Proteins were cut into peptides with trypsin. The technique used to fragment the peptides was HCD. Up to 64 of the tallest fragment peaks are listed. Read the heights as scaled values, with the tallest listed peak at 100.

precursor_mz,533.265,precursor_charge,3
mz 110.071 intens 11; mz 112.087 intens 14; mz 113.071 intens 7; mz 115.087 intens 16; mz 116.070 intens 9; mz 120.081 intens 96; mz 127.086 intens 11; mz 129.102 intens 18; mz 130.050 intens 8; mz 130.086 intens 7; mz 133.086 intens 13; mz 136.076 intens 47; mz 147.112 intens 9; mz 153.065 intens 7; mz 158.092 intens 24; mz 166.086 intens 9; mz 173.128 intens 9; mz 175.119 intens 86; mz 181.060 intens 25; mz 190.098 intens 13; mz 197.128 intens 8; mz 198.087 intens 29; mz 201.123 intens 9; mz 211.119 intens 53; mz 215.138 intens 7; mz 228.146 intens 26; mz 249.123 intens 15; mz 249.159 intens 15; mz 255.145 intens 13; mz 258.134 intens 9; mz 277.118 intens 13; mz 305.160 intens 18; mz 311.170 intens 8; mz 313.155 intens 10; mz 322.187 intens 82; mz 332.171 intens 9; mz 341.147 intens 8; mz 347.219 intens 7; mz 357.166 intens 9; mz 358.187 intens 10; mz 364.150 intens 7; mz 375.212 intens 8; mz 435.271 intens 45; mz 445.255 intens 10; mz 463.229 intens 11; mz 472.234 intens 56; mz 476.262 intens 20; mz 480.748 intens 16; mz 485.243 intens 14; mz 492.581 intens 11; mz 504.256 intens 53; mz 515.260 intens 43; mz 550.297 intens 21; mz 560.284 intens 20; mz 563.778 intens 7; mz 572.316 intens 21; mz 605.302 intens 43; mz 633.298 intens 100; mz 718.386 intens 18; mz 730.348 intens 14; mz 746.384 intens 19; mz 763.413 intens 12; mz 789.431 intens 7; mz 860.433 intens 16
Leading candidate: no peptide assigned
Neutral mass: 1596.773 Da